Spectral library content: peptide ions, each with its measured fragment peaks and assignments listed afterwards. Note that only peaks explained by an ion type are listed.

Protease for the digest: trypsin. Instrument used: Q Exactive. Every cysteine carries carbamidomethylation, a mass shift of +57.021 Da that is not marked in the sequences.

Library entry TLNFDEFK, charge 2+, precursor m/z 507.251
<pre>
74.061 [88] [a1],
84.045 [30] [immonium E-H2O],
84.081 [29] [immonium K-NH3],
86.097 [161] [immonium L/I],
87.056 [42] [immonium N],
120.081 [42] [immonium F],
129.102 [62] [y1-H2O],
130.087 [25] [y1-NH3],
147.113 [52] [y1],
187.144 [999] [a2],
215.139 [109] [b2],
228.134 [11] [internal LN],
234.124 [46] [internal NF-CO],
245.077 [27] [internal DE],
262.119 [62] [internal NF],
263.102 [20] [internal FD],
276.171 [13] [y2-H2O],
294.181 [109] [y2],
377.146 [33] [internal NFD],
392.145 [34] [internal FDE],
405.213 [43] [y3-H2O],
423.224 [39] [y3],
538.251 [47] [y4],
685.320 [63] [y5],
782.336 [44] [y6-NH3],
799.362 [162] [y6]
</pre>
Confidence in the match: firm, 99%

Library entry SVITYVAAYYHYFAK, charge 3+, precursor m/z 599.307
<pre>
129.102 [47] [y1-H2O],
130.086 [51] [y1-NH3],
136.076 [541] [immonium Y],
159.113 [999] [a2],
187.108 [243] [b2],
200.139 [42] [y2-H2O],
218.150 [62] [y2],
237.124 [248] [internal TY-CO],
265.119 [277] [internal TY],
528.283 [58] [y4],
665.342 [49] [y5],
828.402 [46] [y6],
1062.503 [58] [y8],
1133.538 [137] [y9],
1232.612 [47] [y10]
</pre>
Confidence in the match: firm, 99%

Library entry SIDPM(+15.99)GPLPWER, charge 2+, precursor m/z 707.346
<pre>
102.055 [57] [immonium E],
155.081 [51] [internal GP],
173.128 [999] [a2],
175.119 [331] [y1],
185.092 [78] [internal DP-CO],
201.123 [316] [b2],
213.087 [81] [internal DP],
229.118 [63] [internal ID],
245.095 [539] [internal PM(+15.99)],
302.117 [129] [internal PM(+15.99)G],
304.161 [72] [y2],
316.150 [165] [b3],
360.122 [73] [internal DPM(+15.99)],
417.143 [67] [internal DPM(+15.99)G],
490.241 [32] [y3],
512.253 [91] [internal PM(+15.99)GPL],
549.773 [239] [y9(2+)],
570.267 [56] [y4-NH3],
587.293 [705] [y4],
797.430 [347] [y6],
854.451 [971] [y7],
937.488 [90] [y8-CH4SO],
1001.487 [180] [y8],
1034.542 [261] [y9-CH4SO],
1098.538 [241] [y9],
1149.566 [66] [y10-CH4SO],
1213.572 [100] [y10]
</pre>
Confidence in the match: firm, 99%

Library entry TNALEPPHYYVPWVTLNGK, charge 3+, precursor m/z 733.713
<pre>
159.092 [83] [immonium W],
173.128 [189] [internal VT-CO],
198.087 [125] [b2-H2O],
199.071 [207] [b2-NH3],
201.123 [265] [internal VT],
204.134 [187] [y2],
215.139 [77] [internal TL],
216.098 [999] [b2],
235.119 [161] [internal PH],
243.134 [138] [internal LE],
256.144 [79] [internal PW-CO],
270.108 [165] [b3-NH3],
284.139 [213] [internal PW],
287.135 [545] [b3],
301.150 [125] [y3-NH3],
318.177 [440] [y3],
431.261 [150] [y4],
495.234 [81] [internal PPHY],
532.308 [290] [y5],
631.377 [163] [y6],
757.366 [287] [internal PPHYYV],
817.456 [74] [y7],
914.509 [440] [y8],
1176.636 [175] [y10]
</pre>
Confidence in the match: firm, 99%

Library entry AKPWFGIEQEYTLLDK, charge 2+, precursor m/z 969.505
<pre>
136.076 [148] [immonium Y],
147.113 [195] [y1],
159.092 [181] [immonium W],
200.139 [121] [b2],
256.144 [529] [internal PW-CO],
258.108 [49] [internal EQ],
262.140 [207] [y2],
284.139 [999] [internal PW],
375.224 [197] [y3],
431.207 [178] [internal PWF],
466.245 [62] [b4-NH3],
488.229 [160] [internal PWFG],
488.309 [70] [y4],
589.356 [123] [y5],
601.313 [118] [internal PWFGI],
752.419 [62] [y6],
869.933 [40] [y14(2+)],
881.461 [61] [y7],
1009.516 [51] [y8],
1138.561 [220] [y9],
1251.646 [41] [y10],
1308.668 [340] [y11],
1455.737 [498] [y12],
1641.811 [44] [y13],
1738.858 [175] [y14]
</pre>
Confidence in the match: firm, 99%

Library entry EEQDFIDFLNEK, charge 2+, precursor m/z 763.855
<pre>
120.081 [999] [immonium F],
129.102 [251] [y1-H2O],
147.113 [306] [y1],
201.123 [192] [internal ID-CO],
228.134 [81] [internal LN],
229.118 [186] [internal ID],
231.098 [306] [a2],
235.107 [131] [internal DF-CO],
240.098 [73] [internal EQ-H2O],
241.082 [557] [b2-H2O],
244.093 [617] [internal QD],
258.108 [189] [internal EQ],
258.145 [214] [y2-H2O],
259.092 [191] [b2],
263.102 [248] [internal DF],
276.155 [228] [y2],
369.141 [470] [b3-H2O],
373.172 [286] [y3-NH3],
376.187 [281] [internal DFI],
390.199 [613] [y3],
391.161 [84] [internal QDF],
484.167 [705] [b4-H2O],
503.283 [385] [y4],
631.236 [148] [b5-H2O],
650.351 [446] [y5],
878.463 [490] [y7],
1025.530 [340] [y8],
1140.555 [224] [y9],
1251.588 [79] [y10-NH3]
</pre>
Confidence in the match: firm, 99%